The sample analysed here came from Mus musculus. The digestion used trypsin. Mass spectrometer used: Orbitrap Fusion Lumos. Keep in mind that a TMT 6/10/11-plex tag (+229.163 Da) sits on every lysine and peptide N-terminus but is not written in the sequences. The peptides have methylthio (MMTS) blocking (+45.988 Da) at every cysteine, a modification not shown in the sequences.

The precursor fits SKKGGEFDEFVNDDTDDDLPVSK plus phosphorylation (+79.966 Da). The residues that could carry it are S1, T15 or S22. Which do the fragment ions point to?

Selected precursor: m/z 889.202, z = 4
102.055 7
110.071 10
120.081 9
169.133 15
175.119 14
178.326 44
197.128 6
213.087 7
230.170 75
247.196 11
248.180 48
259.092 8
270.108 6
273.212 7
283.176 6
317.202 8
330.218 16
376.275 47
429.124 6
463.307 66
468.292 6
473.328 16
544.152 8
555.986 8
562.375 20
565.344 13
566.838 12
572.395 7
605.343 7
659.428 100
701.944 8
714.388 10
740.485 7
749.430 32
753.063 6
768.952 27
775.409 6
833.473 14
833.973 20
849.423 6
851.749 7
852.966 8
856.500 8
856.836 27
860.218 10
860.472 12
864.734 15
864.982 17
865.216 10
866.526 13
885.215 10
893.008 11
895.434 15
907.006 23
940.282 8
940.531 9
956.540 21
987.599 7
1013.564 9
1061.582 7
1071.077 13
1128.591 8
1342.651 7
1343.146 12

The modification must be on T15, not on S22, to fit y2 at 463.307, y3 at 562.375 and y4 at 659.428. b8++ at 768.952, b10++ at 907.006 and b11++ at 956.540 can be explained by T15 but not by S1. So it is T15: SKKGGEFDEFVNDDT[Phospho]DDDLPVSK.

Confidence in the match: near certain
Peak assignments: 376.275 y1 +K, 463.307 y2 +S, 562.375 y3 +V, 659.428 y4 +P, 330.218 y4++, 317.202 b1 +S, 768.952 b8++, 833.473 b9++ +E, 555.986 b9+++, 907.006 b10++ +F, 956.540 b11++ +V, 1013.564 b12++ +N, 1071.077 b13++ +D, 714.388 b13+++, 1128.591 b14++ +D, 1342.651 b18-H3PO4++, 102.055 imm. E, 120.081 imm. F, 230.170 cleaved tag, 833.973 b9++ isotope, 1343.146 b18-H3PO4++ isotope